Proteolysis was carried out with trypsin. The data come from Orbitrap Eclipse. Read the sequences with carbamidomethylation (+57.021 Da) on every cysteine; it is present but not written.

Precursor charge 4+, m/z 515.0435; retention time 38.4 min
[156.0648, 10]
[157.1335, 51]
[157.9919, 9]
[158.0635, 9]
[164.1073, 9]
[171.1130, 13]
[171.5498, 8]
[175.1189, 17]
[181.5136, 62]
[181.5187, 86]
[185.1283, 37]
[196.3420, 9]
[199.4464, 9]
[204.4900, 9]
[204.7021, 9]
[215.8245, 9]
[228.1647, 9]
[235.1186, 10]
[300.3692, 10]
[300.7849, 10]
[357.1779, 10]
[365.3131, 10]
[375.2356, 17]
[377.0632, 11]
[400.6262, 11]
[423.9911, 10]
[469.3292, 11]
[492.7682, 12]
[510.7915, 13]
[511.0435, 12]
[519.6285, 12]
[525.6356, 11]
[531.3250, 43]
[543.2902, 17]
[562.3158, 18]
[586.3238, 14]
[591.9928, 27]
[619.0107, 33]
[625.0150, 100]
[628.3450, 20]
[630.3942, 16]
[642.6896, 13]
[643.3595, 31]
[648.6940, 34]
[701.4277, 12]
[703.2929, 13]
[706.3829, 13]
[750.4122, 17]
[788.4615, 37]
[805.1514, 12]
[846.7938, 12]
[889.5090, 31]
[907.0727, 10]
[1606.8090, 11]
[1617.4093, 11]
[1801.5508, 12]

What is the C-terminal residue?
R = arginine.

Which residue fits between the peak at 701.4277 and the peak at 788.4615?
With a residue mass of 87.0320, serine (S) matches the gap of 87.0338.

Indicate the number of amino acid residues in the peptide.
Its length is 20 residues.

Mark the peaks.
a2 (157.1335) | int AV (171.1130) | y1 (175.1189) | b2 (185.1283) | int PH (235.1186) | y3 (375.2356) | precursor-NH3⁴⁺ (510.7915) | precursor-NH3⁴⁺ iso1 (511.0435) | y5 (531.3250) | y11²⁺ (562.3158) | y17³⁺ (591.9928) | y18³⁺ (625.0150) | b19³⁺ (628.3450) | y6 (630.3942) | y19³⁺ (648.6940) | y7 (701.4277) | y8 (788.4615) | y9 (889.5090)

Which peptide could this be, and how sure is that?
1. LAVAEHLVTPHTSAVGVSLR, very strong

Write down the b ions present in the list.
b2 and b19.

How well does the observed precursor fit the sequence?
Against the calculated m/z of 515.0430, the error is +1.0 ppm.

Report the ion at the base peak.
Peak at m/z 625.0150, assigned y18³⁺: the last 18 residues (VAEHLVTPHTSAVGVSLR), charge 3+.

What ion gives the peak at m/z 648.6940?
What appears at m/z 648.6940 is y19³⁺, namely the last 19 residues (AVAEHLVTPHTSAVGVSLR), charge 3+.